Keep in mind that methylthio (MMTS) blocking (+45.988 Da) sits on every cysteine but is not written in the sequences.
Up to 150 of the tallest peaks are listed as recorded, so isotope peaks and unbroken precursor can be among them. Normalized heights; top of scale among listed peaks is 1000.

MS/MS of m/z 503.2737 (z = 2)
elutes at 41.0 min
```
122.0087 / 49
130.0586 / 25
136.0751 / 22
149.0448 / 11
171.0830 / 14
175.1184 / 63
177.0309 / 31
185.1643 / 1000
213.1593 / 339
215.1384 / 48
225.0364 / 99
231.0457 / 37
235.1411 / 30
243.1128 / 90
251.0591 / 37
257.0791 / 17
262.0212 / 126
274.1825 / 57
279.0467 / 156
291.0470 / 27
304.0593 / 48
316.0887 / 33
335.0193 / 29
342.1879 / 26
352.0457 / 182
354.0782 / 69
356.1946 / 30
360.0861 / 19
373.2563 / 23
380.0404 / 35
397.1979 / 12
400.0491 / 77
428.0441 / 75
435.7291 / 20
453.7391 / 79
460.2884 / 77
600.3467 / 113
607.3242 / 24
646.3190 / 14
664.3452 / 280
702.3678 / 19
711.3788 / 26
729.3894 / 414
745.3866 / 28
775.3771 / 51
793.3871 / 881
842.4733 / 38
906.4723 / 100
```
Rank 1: VIEGM[Oxidation]SVVR
Confidence: confident, 99%
Other candidates: none
Chemical formula: C42H76N12O14S
Theoretical neutral mass: 1004.5325 Da
Share of listed intensity explained: 69%
Cleavages seen: 7 of 8
Source protein: Peptidyl-prolyl cis-trans isomerase (HPBE_LOCUS18682, A0A183G9Q2)
Protein positions: 176-184
Protein's organism: Heligmosomoides polygyrus
Observed mass: 1004.533 Da
Order not shown by the fragments: none
Peak identities: 175.1184 [y1]; 185.1643 [a2]; 213.1593 [b2]; 373.2563 [y3]; 397.1979 [y7(2+)]; 453.7391 [y8(2+)]; 460.2884 [y4]; 600.3467 [y6-CH4SO]; 607.3242 [y5]; 664.3452 [y6]; 729.3894 [y7-CH4SO]; 775.3771 [y7-H2O]; 793.3871 [y7]; 842.4733 [y8-CH4SO]; 906.4723 [y8]

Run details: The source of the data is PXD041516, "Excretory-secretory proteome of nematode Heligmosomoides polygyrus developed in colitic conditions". Derived from Heligmosomoides polygyrus bakeri. The sample: material: excretory-secretory products; time: L4 stage (6 days post infection). Cleaved with trypsin. MS instrument: LTQ Orbitrap Elite.